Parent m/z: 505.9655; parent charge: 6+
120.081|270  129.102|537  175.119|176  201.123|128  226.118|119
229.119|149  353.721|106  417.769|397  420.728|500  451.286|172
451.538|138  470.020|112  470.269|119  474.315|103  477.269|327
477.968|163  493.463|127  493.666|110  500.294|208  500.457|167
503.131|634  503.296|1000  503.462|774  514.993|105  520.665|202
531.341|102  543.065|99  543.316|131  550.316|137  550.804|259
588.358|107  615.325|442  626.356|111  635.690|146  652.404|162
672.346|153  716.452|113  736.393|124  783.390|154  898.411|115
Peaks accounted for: Imm-F 120.081, y1 175.119, internal DL-CO 201.123, internal DL 229.119, y5^2+ 353.721, y6^2+ 417.769, b7^2+ 420.728, internal KNNI 470.269, y7^2+ 474.315, b8^2+ 477.269, y11^3+ 477.968, p-NH3^6+ 503.131, p-NH3^6+ M+1 503.296, p-NH3^6+ M+2 503.462, y12^3+ 520.665, b9^2+ 550.804, y9^2+ 588.358, b10^2+ 615.325, y10^2+ 652.404, b11^2+ 672.346, y11^2+ 716.452, b12^2+ 736.393
Peptide: PRRAPFDLFENKKKKNNIKLYVRR [0.99]
Mods: none; Precursor mass error: -0.7 ppm; Share of listed intensity explained: 70%; Bond coverage: 13 of 23

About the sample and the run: Species in the dataset: Escherichia coli and Homo sapiens. Conditions of this sample: strain: A549; material: cells. Protease treatment was omitted before the peptides were measured. MS/MS on Orbitrap Exploris 480, fragmentation by HCD.